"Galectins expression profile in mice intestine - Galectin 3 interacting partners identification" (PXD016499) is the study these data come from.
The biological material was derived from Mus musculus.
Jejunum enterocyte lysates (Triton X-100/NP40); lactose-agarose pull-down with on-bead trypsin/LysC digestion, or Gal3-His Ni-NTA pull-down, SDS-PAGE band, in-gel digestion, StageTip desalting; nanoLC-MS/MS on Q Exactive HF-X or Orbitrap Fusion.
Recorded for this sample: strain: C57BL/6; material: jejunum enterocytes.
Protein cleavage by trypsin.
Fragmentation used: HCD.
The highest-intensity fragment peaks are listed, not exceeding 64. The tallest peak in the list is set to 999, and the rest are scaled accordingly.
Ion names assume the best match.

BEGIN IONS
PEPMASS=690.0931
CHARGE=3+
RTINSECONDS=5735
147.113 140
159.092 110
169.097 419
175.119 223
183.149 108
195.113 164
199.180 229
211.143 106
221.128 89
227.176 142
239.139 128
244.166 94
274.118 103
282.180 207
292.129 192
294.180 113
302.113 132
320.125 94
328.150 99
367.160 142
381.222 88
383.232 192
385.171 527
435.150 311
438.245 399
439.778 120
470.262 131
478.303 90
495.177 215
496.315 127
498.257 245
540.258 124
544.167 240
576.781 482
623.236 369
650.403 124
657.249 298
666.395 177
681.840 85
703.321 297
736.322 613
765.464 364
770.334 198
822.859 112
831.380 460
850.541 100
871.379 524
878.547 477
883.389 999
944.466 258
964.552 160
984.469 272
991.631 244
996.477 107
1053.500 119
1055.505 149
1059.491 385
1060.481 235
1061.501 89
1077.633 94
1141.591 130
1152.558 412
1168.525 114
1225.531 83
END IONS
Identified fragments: 147.11 y1, 438.25 y3, 650.40 y5, 964.55 y8, 1077.63 y9, 666.40 b6, 765.46 b7, 383.23 b7²⁺, 878.55 b8, 439.78 b8²⁺, 991.63 b9, 496.32 b9²⁺
Call: VRIPAEVLILNSIVLPH(+57.02)K
Est. probability: 40%